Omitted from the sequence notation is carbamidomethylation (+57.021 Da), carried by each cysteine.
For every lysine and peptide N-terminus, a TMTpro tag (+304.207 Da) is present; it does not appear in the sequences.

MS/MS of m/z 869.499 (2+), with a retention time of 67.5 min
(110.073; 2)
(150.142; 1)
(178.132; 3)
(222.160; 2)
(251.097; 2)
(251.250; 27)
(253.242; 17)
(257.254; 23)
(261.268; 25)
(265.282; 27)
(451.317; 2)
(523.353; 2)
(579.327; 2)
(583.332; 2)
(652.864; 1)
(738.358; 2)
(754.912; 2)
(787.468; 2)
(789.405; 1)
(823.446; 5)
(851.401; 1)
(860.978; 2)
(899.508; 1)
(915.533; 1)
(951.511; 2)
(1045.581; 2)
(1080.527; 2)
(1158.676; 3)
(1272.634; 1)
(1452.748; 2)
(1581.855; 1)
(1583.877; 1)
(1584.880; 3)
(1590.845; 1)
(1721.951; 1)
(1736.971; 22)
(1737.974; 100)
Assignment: EFIEQQHAK (fairly high)
Molecular formula: C66[13C]14H126N16[15N]4O22; Calculated mass: 1736.9707 Da; Explained intensity: 40%; Bonds covered: 5 of 8; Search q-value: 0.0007; Protein: NADH dehydrogenase [ubiquinone] 1 beta subcomplex subunit 10 (Ndufb10, G3HBP7); Neutral mass: 1736.983 Da
Fragment annotation:
110.073 H immonium
451.317 y1
579.327 y7²⁺
652.864 y8²⁺
787.468 y4
823.446 b4
860.978 prec-NH3²⁺
915.533 y5
951.511 b5
1737.974 prec

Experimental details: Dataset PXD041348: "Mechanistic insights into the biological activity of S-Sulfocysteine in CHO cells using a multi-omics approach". This one is from Cricetulus griseus. The protein sample was treated with trypsin for digestion. The instrument in this experiment was timsTOF Pro.